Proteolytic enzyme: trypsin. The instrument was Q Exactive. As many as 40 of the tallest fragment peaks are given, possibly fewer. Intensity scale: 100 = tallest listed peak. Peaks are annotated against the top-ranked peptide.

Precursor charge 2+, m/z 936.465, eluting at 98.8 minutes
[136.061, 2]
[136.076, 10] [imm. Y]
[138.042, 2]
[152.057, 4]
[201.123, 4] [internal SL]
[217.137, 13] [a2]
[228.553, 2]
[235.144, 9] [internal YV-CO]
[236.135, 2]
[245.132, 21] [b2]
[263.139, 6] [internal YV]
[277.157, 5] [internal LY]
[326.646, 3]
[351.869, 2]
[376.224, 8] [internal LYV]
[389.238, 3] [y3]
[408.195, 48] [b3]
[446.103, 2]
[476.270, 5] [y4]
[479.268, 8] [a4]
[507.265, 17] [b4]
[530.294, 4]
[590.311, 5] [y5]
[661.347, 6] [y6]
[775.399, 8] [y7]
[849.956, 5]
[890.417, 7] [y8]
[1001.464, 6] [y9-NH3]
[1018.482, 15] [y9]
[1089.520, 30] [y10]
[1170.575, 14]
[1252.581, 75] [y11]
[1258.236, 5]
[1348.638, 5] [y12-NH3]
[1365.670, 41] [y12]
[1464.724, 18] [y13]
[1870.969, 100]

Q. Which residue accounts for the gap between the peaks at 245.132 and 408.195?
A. The spacing comes out at 163.063. That corresponds to tyrosine (Y), residue mass 163.063.

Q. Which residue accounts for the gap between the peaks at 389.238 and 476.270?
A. Observed 87.032, residue mass 87.032, matched to serine (S).

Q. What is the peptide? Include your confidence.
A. MLYVIYAQDNANSLEK
Est. probability: 99%

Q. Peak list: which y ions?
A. y3, y4, y5, y6, y7, y8, y9, y10, y11, y12 and y13.

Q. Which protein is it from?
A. Protein YciI (yciI, A0A0F6B230, Salmonella typhimurium), residues 1 to 16; it is shared, with other genes numbering 7.

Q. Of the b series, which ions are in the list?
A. b2, b3 and b4.

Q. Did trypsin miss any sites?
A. None.